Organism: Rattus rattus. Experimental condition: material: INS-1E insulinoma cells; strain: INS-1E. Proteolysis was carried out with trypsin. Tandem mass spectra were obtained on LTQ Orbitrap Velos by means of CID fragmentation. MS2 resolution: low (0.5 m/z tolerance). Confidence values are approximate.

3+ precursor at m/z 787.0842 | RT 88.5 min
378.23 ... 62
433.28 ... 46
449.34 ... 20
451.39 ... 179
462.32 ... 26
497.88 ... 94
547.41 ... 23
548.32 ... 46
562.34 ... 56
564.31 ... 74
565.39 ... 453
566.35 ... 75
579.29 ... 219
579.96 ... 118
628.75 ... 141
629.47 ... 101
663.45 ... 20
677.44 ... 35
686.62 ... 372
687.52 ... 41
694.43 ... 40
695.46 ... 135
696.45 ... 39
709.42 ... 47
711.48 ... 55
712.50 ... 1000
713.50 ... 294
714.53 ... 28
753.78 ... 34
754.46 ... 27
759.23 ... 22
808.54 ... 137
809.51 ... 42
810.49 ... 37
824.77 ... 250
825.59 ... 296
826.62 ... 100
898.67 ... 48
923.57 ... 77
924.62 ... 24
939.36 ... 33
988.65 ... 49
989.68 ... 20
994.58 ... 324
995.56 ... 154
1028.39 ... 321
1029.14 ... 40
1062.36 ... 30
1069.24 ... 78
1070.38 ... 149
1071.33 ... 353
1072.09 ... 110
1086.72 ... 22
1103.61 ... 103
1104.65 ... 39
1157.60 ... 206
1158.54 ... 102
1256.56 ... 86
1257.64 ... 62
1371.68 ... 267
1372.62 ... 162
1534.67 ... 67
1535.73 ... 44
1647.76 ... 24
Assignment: (+304.21)-QEFVDAYVDYIFNK(+304.21) - 99%
Modifications: an iTRAQ 8-plex tag on the N-terminus and an iTRAQ 8-plex tag on K14
Calculated mass: 2358.2357 Da
Cleavages seen: 13 of 13
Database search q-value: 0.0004
Source protein: Probable E3 ubiquitin-protein ligase HERC4 (Herc4, Q5PQN1)
Position in protein: 894-907
Order not fixed by the main ion series: none
Fragment annotation: {"b1": 433.28, "y1": 451.39, "b6²⁺": 497.88, "y2-H2O": 547.41, "y2-NH3": 548.32, "b2": 562.34, "y2": 565.39, "y2 13C": 566.35, "b7²⁺": 579.29, "b8²⁺": 628.75, "b9-H2O²⁺": 677.44, "b9²⁺": 686.62, "y3-H2O": 694.43, "y3-NH3": 695.46, "y3-NH3 13C": 696.45, "b3": 709.42, "y3": 712.50, "y3 13C": 713.50, "b4": 808.54, "b4 13C": 809.51, "b11²⁺": 824.77, "y4": 825.59, "y4 13C": 826.62, "b5": 923.57, "b5 13C": 924.62, "y5": 988.65, "y5 13C": 989.68, "b6": 994.58, "b6 13C": 995.56, "y6-NH3": 1086.72, "y6": 1103.61, "y6 13C": 1104.65, "b7": 1157.60, "b7 13C": 1158.54, "b8": 1256.56, "b8 13C": 1257.64, "b9": 1371.68, "b9 13C": 1372.62, "b10": 1534.67, "b10 13C": 1535.73, "b11": 1647.76}